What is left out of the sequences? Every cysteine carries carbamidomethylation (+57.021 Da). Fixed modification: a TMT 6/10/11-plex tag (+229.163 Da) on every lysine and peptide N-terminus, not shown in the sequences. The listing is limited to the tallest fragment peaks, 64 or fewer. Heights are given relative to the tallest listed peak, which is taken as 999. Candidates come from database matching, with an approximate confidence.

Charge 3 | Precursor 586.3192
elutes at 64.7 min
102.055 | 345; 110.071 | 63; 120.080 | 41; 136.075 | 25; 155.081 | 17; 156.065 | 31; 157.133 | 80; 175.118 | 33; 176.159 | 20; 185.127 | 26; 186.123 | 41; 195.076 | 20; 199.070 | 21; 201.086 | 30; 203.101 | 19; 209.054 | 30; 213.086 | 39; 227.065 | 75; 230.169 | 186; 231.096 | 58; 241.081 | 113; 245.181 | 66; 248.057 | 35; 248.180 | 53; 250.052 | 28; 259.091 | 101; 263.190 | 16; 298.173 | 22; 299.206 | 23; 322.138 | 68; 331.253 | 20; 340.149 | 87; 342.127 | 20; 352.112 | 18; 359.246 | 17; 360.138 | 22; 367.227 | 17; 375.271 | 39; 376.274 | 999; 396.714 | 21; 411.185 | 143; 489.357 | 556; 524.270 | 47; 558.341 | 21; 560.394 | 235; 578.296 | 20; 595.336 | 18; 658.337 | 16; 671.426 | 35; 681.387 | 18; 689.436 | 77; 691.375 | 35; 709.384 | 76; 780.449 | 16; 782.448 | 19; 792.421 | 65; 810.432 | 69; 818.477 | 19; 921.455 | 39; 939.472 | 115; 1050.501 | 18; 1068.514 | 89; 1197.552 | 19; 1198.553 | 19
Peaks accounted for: 376.274 (y(1)); 489.357 (y(2)); 245.181 (y(2)^2+); 560.394 (y(3)); 689.436 (y(4)); 818.477 (y(5)); 939.472 (b(6)); 1068.514 (b(7)); 1197.552 (b(8)); 359.246 (y(1)-NH3); 671.426 (y(4)-H2O); 921.455 (b(6)-H2O); 1050.501 (b(7)-H2O); 157.133 (int AL-CO); 185.127 (int AL); 201.086 (int EA); 231.096 (int EE-CO); 241.081 (int EE-H2O); 259.091 (int EE); 102.055 (imm(E)); 120.080 (imm(F)); 230.169 (tag ion); 1198.553 (b(8) isotope)
Candidate sequences:
1. QTM[Dioxidation]GFLEEALK [highly likely]
Modified residues: dioxidation on M3
Monoisotopic mass: 1755.9483 Da
Source protein: Exocyst complex component 8 (Exoc8, Q6PGF7)
Location: 614-624
Organism: Mus musculus
Observed mass: 1755.936 Da
Stretches of unproven order: Q1-L6

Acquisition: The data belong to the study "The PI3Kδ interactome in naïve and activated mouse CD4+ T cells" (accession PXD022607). Biological source: Mus musculus. The sample: material: CD4+ T cell blasts; extract: streptavidin affinity purification; mixed: p110δ-AviTag vs control pull-down, unstimulated vs TCR-stimulated. The peptides result from digestion with trypsin. Acquired on Q Exactive Plus with HCD.